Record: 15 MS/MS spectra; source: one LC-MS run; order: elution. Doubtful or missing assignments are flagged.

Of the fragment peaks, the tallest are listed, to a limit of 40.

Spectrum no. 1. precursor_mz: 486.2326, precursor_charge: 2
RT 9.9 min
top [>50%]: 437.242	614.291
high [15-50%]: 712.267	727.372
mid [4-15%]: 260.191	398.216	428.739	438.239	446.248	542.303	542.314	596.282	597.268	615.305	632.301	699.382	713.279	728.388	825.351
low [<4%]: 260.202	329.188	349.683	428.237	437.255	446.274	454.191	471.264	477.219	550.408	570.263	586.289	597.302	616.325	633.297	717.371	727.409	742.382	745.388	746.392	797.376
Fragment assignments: y2 +LK at 260.20, b3 +RTA at 329.19, b6 +S(ph)TD at 712.27, b7 +L at 825.35, y6-H3PO4 at 616.33, y7-H3PO4 at 717.37, b4-H3PO4 at 398.22, b6-H3PO4 at 614.29, b7-H3PO4 at 727.37, parent-H3PO4++ at 437.24, parent-H2O++ at 477.22
Leading candidate: RTAS(ph)TDLK (80%); else RTAST(ph)DLK (15%)
Same sequence; the site is what is uncertain.
Measured neutral mass: 970.451 Da

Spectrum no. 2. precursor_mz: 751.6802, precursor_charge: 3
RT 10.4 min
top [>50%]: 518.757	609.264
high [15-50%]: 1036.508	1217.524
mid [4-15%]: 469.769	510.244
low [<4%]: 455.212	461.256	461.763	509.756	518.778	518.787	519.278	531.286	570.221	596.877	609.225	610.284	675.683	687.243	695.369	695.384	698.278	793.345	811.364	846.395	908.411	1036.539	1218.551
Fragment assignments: y5 at 519.28, y10 at 1036.54, y10++ at 518.78, b8 at 908.41, b9 +K at 1036.51, b9++ at 518.76, b10 +T(ph) at 1217.52, b10++ at 609.26, b9-H2O++ at 509.76, b9-NH3++ at 510.24
Leading candidate: LYWADAGMKT(ph)IEFAGLDGSK (25%); else LY(ph)WADAGMKTIEFAGLDGSK (25%); else LYWADAGMKTIEFAGLDGS(ph)K (5%)
Same sequence; the site is what is uncertain.
Measured neutral mass: 2252.019 Da

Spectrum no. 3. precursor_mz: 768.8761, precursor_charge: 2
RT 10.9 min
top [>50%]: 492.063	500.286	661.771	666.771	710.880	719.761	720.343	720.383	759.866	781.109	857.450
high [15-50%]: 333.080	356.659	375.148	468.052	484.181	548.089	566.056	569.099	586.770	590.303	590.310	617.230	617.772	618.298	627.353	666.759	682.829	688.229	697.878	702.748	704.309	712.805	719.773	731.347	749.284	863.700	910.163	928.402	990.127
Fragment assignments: y4 at 500.29, y7 +TQQ at 857.45, b4 at 484.18, parent-H2O++ at 759.87
Leading candidate: SKTS(ph)PVTQQPQQK (40%); else S(ph)KTSPVTQQPQQK (40%); else SKT(ph)SPVTQQPQQK (10%)
Same sequence; the site is what is uncertain.
Measured neutral mass: 1535.738 Da

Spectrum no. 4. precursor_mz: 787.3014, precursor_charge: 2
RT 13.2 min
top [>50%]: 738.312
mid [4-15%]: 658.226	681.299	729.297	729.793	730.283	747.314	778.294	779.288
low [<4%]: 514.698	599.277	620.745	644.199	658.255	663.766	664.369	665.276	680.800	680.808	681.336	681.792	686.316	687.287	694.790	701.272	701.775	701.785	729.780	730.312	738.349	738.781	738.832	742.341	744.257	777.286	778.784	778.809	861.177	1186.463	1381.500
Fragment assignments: y5 at 599.28, y6 +S at 686.32, y12++ at 701.27, y13++ +G at 729.78, y13-H3PO4++ at 680.80, parent-H3PO4++ at 738.31, parent-H2O++ at 778.29, parent-NH3++ at 778.78, y12++ iso1 at 701.78
Leading candidate: DGYGGS(ph)RDSYSSSR (55%); else DGY(ph)GGSRDSYSSSR (25%); else DGYGGSRDS(ph)YSSSR (5%)
Same sequence; the site is what is uncertain.
Measured neutral mass: 1572.588 Da

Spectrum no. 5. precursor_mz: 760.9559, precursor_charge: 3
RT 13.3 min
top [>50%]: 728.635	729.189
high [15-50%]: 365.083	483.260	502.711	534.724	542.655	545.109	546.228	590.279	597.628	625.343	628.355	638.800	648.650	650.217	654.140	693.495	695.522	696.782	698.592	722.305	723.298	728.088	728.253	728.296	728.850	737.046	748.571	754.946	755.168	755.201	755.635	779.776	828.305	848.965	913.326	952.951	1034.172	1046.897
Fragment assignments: y6 at 625.34, y14++ at 779.78, y15++ +P at 828.31, y20++ at 1046.90, b8 at 723.30, b11-H3PO4++ at 502.71, b12-H3PO4++ at 546.23, parent-H3PO4+++ at 728.30, parent-H2O+++ at 754.95, parent-H3PO4+++ iso1 at 728.64
Leading candidate: TSGGDHAPDS(ph)PSGENS(ph)PAPQGR (75%); else TSGGDHAPDSPS(ph)GENS(ph)PAPQGR (10%)
Same sequence; the site is what is uncertain.
Measured neutral mass: 2279.846 Da

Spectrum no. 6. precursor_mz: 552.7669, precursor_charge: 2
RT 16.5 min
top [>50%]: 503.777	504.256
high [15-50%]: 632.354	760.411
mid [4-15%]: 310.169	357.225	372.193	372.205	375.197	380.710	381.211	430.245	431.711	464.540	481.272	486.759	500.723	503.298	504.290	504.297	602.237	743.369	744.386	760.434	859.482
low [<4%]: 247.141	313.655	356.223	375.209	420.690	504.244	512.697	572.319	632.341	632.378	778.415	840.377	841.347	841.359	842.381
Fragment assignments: y4 at 602.24, b2 +FV at 247.14, b3 +Q at 375.20, b4 +K at 503.30, y4-H3PO4 at 504.26, y5-H3PO4 at 632.35, y6-H3PO4 at 760.41, y6-H2O at 840.38, y6-NH3 at 841.36, y6-H3PO4++ at 380.71, y6-H2O++ at 420.69, y7-H3PO4 at 859.48, y7-H3PO4++ at 430.25, parent-H3PO4++ at 503.78
Leading candidate: FVQKPYS(ph)R (95%)
Explained intensity: 70%
Measured neutral mass: 1103.519 Da

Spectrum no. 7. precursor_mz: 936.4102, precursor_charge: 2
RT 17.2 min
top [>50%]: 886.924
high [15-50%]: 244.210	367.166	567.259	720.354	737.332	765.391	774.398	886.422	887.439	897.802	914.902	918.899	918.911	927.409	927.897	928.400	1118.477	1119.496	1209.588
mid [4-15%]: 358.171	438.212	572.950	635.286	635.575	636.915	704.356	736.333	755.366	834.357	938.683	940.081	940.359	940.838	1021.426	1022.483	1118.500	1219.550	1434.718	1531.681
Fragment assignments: y9 at 1021.43, y10 +P at 1118.48, y11 +T at 1219.55, b4 at 367.17, y14-H3PO4++ at 704.36, b7-H2O at 635.29, b8-H2O at 736.33, b9-NH3 at 834.36, parent-H3PO4++ at 887.44, parent-H2O++ at 927.41, parent-NH3++ at 927.90, int. ASAQ at 358.17
Leading candidate: (pyro)-QPASAQSTPSTTPHSS(ph)PK (35%); else (pyro)-QPASAQSTPSTTPHS(ph)SPK (10%); else (pyro)-QPASAQSTPSTT(ph)PHSSPK (10%)
Same sequence; the site is what is uncertain.
Measured neutral mass: 1870.806 Da

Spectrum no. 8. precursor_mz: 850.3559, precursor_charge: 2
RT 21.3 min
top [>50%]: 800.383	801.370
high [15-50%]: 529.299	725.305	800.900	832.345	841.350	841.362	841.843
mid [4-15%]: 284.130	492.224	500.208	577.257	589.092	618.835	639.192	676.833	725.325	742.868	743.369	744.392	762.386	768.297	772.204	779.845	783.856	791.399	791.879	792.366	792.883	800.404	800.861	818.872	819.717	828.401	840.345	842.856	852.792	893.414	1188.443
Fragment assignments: y5 at 529.30, y12++ at 725.31, y10-H3PO4++ at 577.26, b7-H2O at 743.37, b13-H2O++ at 768.30, parent-H3PO4++ at 801.37, parent-H2O++ at 841.35, parent-NH3++ at 841.84
Leading candidate: YSPTSPKY(ph)S(ph)PTSPK (30%); else YSPTS(ph)PKYS(ph)PTSPK (20%)
Same sequence; the site is what is uncertain.
Measured neutral mass: 1698.697 Da

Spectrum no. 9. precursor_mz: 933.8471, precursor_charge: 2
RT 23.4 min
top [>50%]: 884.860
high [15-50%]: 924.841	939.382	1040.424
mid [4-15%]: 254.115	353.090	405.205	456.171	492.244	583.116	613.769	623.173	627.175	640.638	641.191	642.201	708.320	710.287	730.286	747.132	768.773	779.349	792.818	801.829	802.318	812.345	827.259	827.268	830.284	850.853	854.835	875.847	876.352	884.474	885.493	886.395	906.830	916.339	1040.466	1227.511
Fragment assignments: y3 +TER at 405.21, y4 +S at 492.24, y6 +DT at 708.32, y7 +A at 779.35, y8 +C(cam) at 939.38, y9 +T at 1040.42, y10++ +W at 613.77, b6 at 641.19, b7 +W at 827.26, y14-H3PO4++ at 792.82, b3-H2O at 254.12, b5-H3PO4 at 456.17, b6-H2O at 623.17, parent-H3PO4++ at 884.86, parent-H2O++ at 924.84
Leading candidate: SPSS(ph)DSWTC(cam)ADTSTER (30%); else SPS(ph)SDSWTC(cam)ADTSTER (30%); else S(ph)PSSDSWTC(cam)ADTSTER (25%); else SPSSDS(ph)WTC(cam)ADTSTER (15%)
Same sequence; the site is what is uncertain.
Measured neutral mass: 1865.680 Da

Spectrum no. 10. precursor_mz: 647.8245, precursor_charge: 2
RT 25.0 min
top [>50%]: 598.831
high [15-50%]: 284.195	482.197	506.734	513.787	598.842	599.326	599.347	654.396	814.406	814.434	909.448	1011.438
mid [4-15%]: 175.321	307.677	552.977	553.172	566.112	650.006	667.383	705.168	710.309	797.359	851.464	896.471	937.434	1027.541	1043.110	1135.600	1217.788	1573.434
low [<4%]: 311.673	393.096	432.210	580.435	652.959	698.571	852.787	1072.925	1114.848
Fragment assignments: y6 at 797.36, y8 +VD at 1011.44, b3 +GLL at 284.20, b6 +VDR at 654.40, y7-H3PO4 at 814.41, y9-H3PO4++ at 513.79, parent-H3PO4++ at 598.83
Leading candidate: GLLVDRPS(ph)ETK (60%); else GLLVDRPSET(ph)K (35%)
Same sequence; the site is what is uncertain.
Measured neutral mass: 1293.634 Da

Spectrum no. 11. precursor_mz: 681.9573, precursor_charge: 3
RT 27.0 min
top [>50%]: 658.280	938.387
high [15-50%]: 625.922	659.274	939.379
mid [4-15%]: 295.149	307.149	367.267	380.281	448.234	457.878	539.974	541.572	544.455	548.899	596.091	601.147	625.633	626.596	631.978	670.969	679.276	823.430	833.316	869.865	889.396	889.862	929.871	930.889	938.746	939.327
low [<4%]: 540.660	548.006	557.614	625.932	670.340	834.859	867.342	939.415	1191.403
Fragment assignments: y2 +C(cam)K at 307.15, y13++ at 833.32, y14++ +L at 889.86, y15++ +P at 938.39, y15+++ at 625.92, y16+++ +P at 658.28, y15-NH3++ at 929.87
Leading candidate: APPLSSSTIHY(ph)EC(cam)VDC(cam)K (50%); else APPLS(ph)SSTIHYEC(cam)VDC(cam)K (10%); else APPLSSS(ph)TIHYEC(cam)VDC(cam)K (10%); else APPLSS(ph)STIHYEC(cam)VDC(cam)K (10%)
Same sequence; the site is what is uncertain.
Measured neutral mass: 2042.850 Da

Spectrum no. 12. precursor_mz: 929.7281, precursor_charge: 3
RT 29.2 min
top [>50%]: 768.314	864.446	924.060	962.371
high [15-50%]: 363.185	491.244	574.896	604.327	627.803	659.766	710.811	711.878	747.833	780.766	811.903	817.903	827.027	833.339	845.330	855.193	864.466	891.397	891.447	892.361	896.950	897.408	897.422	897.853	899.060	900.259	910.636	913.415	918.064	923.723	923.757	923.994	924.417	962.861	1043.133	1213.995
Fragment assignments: y3 +ESK at 363.19, y4 +Q at 491.24, y5 +L at 604.33, y7 +PY at 864.45, b14++ at 833.34, b15++ +E at 897.85, b16++ +E at 962.37, parent-H2O+++ at 923.72, parent-NH3+++ at 924.06
Leading candidate: LPQQDHTTTTDS(ph)EMEEPYLQESK (25%); else LPQQDHT(ph)TTTDSEMEEPYLQESK (20%); else LPQQDHTT(ph)TTDSEMEEPYLQESK (15%); else LPQQDHTTT(ph)TDSEMEEPYLQESK (15%)
Same sequence; the site is what is uncertain.
Measured neutral mass: 2786.162 Da

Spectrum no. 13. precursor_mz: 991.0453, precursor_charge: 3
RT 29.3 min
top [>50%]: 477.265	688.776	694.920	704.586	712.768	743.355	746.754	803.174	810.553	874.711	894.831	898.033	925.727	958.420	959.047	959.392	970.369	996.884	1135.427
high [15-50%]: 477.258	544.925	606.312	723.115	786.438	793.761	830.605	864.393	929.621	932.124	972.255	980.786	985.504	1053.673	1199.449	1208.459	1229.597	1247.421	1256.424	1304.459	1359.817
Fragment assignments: y4 at 477.27, y5 +E at 606.31, y7 +EE at 864.39, y21++ at 1256.42, b9 at 985.50, y10-H2O at 1199.45, y21-H2O++ at 1247.42
Leading candidate: ALFKPPEDSQDDES(ph)DS(ph)DAEEEQTTK (40%); else ALFKPPEDS(ph)QDDESDS(ph)DAEEEQTTK (10%); else ALFKPPEDS(ph)QDDES(ph)DSDAEEEQTTK (10%)
Same sequence; the site is what is uncertain.
Measured neutral mass: 2970.114 Da

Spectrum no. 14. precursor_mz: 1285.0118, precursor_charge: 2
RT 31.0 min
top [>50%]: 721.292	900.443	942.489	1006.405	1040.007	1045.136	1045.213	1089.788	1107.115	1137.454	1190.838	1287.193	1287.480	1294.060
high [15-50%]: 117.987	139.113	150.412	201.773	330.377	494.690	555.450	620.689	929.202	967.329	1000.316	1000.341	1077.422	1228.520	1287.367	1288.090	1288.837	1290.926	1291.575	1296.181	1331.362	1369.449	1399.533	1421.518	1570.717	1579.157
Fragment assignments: y8 at 1006.41, y9 +A at 1077.42, y14 at 1570.72, b13 at 1421.52
Leading candidate: T(ph)ATC(cam)HSSSSPPIDAASAEPY(ph)GFR (20%); else TATC(cam)HSSSS(ph)PPIDAASAEPY(ph)GFR (15%); else TATC(cam)HS(ph)SSSPPIDAASAEPY(ph)GFR (10%); else TATC(cam)HSSS(ph)SPPIDAASAEPY(ph)GFR (5%)
Same sequence; the site is what is uncertain.
Measured neutral mass: 2568.009 Da

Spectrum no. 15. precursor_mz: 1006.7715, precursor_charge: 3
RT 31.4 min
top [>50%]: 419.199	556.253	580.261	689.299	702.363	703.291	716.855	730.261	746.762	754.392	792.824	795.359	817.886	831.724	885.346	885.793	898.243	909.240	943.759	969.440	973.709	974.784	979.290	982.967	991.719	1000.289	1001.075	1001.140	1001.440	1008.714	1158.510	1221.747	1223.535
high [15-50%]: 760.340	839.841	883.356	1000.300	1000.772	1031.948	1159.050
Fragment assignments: y9 at 1158.51, y13++ at 839.84, y14++ +S at 883.36, b7 at 703.29, parent-H2O+++ at 1000.77
Leading candidate: TSADAQEPASPVVSPQQS(ph)PPTS(ph)PHTWR (45%); else TSADAQEPASPVVSPQQS(ph)PPT(ph)SPHTWR (5%)
Same sequence; the site is what is uncertain.
Measured neutral mass: 3017.293 Da

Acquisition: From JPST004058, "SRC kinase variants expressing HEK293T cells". Species of origin: Homo sapiens. Lysate digested with EasyPep Mini kit; phosphopeptides enriched with High-Select TiO2 kit; LC-MS/MS. Sample conditions: strain: HEK293T; material: cell lysate; extract: TiO2 phosphopeptide enrichment. The peptides result from digestion with trypsin.